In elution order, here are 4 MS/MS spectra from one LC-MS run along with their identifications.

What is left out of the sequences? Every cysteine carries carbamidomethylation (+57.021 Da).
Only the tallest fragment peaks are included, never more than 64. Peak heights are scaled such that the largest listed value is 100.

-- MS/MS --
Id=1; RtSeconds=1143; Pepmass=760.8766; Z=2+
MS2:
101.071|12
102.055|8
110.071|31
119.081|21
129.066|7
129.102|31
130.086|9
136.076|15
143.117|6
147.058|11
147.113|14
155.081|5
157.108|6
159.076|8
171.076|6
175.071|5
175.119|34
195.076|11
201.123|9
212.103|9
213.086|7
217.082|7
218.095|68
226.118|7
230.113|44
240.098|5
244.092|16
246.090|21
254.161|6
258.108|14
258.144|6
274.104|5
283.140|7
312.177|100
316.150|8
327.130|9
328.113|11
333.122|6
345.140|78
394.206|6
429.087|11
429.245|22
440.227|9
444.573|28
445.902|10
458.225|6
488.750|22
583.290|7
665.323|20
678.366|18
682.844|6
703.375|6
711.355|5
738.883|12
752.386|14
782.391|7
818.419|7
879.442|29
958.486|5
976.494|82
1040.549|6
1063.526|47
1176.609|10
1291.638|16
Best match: TQDISPPAQGVDHR - firm
Mods: none
Precursor neutral mass: 1519.739 Da
Matched peaks:
312.177	y2
976.494	y9
345.140	b3
1063.526	y10
230.113	b2
175.119	y1
110.071	immonium H
879.442	y8
488.750	y9++
1291.638	y12
244.092	int. QD
101.071	immonium Q
328.113	b3-NH3
1176.609	y11
201.123	int. IS
327.130	b3-H2O
212.103	b2-H2O
440.227	y8++
316.150	int. DIS
213.086	b2-NH3
782.391	y7
583.290	y5
394.206	int. PPAQ
458.225	b4
157.108	y1-H2O
711.355	y6
958.486	y9-H2O

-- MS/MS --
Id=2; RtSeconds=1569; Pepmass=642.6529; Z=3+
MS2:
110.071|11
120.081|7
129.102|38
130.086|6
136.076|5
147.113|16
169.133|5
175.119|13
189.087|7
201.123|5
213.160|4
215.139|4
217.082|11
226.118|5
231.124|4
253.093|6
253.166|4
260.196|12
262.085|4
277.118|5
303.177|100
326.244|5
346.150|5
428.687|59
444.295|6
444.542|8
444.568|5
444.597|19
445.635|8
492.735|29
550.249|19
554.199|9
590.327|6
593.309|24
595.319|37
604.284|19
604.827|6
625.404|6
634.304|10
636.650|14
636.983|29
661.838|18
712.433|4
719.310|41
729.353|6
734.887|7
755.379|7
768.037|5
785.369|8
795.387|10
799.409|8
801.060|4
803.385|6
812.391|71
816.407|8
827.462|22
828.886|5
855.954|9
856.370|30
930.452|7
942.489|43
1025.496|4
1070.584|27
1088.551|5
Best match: IREILSDDKHDWDQR - firm
Mods: none
Precursor neutral mass: 1924.937 Da
Matched peaks:
303.177	y2
812.391	b13++
428.687	y6++
942.489	b8
719.310	y5
595.319	b10-H2O++
856.370	y6
636.983	parent-NH3+++
492.735	y7++
1070.584	b9
827.462	b7
550.249	y8++
604.284	y4
661.838	b11++
636.650	parent-H2O+++
175.119	y1
110.071	immonium H
554.199	int. HDWD
625.404	b5
803.385	b13-H2O++
253.093	int. HD
828.886	y13++
201.123	int. LS
253.166	b2-NH3
712.433	b6

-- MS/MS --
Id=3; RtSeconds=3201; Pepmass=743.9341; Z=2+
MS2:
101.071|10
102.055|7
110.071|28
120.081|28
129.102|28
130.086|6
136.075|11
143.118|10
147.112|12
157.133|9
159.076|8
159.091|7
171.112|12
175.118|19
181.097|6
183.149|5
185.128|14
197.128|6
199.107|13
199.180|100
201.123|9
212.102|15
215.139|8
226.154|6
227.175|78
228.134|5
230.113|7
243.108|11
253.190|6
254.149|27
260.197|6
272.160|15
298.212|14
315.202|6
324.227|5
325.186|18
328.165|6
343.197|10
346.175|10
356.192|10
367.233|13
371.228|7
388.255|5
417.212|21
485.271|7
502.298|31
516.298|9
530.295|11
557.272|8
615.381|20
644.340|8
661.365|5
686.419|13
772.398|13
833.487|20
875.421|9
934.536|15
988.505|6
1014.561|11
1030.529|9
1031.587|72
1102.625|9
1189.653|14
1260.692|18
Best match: ILASAPTFALNQLK - firm
Mods: none
Precursor neutral mass: 1485.854 Da
Matched peaks:
199.180	a2
227.175	b2
1031.587	y9
502.298	y4
120.081	immonium F
129.102	y1-H2O
254.149	int. LAS-H2O
417.212	int. APTF
615.381	y5
833.487	y7
1260.692	y12
272.160	int. LAS
934.536	y8
212.102	int. ASA-H2O
1189.653	y11
185.128	int. LA
298.212	b3
199.107	int. PT
686.419	y6
367.233	b4-H2O
147.112	y1
171.112	int. PT-CO
530.295	int. PTFAL
1014.561	y9-NH3
243.108	int. NQ
343.197	int. LASA
356.192	int. LNQ
101.071	immonium Q
346.175	int. PTF
1102.625	y10
157.133	int. LA-CO
516.298	y9++
159.076	int. AS
644.340	int. PTFALN
230.113	int. ASA
485.271	y4-NH3
371.228	y3-NH3
328.165	int. PTF-H2O
181.097	int. PT-H2O
130.086	y1-NH3
260.197	y2
228.134	int. LN
388.255	y3

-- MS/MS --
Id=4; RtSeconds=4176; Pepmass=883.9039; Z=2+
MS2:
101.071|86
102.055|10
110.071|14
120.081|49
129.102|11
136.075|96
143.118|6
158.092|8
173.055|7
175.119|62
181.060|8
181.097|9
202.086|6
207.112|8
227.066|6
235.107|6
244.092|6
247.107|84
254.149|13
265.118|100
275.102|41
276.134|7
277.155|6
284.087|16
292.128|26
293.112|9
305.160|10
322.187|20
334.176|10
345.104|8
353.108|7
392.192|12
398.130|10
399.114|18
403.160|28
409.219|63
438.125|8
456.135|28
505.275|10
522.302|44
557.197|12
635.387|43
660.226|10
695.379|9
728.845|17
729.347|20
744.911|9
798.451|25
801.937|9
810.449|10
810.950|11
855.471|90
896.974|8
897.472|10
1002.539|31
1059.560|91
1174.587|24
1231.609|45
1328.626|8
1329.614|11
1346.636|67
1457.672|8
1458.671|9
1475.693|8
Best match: EYQN[+0.9840]GDGFGYLLSFR - firm
Mods: deamidation on N4
Precursor neutral mass: 1765.793 Da
Matched peaks:
265.118	a2
136.075	immonium Y
1059.560	y9
855.471	y7
101.071	immonium Q
1346.636	y12
409.219	y3
175.119	y1
120.081	immonium F
1231.609	y11
522.302	y4
635.387	y5
275.102	b2-H2O
1002.539	y8
403.160	b3-H2O
292.128	int. YQ
798.451	y6
1174.587	y10
322.187	y2
729.347	y13-H2O++ isotope
728.845	y13-H2O++
392.192	y3-NH3
1329.614	y12-NH3
505.275	y4-NH3
305.160	y2-NH3
334.176	int. GYL
102.055	a1
1458.671	y13-NH3 isotope
293.112	b2
1457.672	y13-NH3
345.104	int. N[+0.9840]GDG
207.112	int. SF-CO
1328.626	y12-H2O
158.092	y1-NH3
173.055	int. N[+0.9840]G
244.092	int. QN[+0.9840]
277.155	int. YL
235.107	int. SF

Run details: Species: Homo sapiens. Sample conditions: clinical group: histologically normal; time: fetal; material: brain; extract: SDS-PAGE gel protein fractionation; method: gel fractionation, LTQ Orbitrap Velos; fraction: 07. The sample was digested using trypsin. Acquired with HCD fragmentation.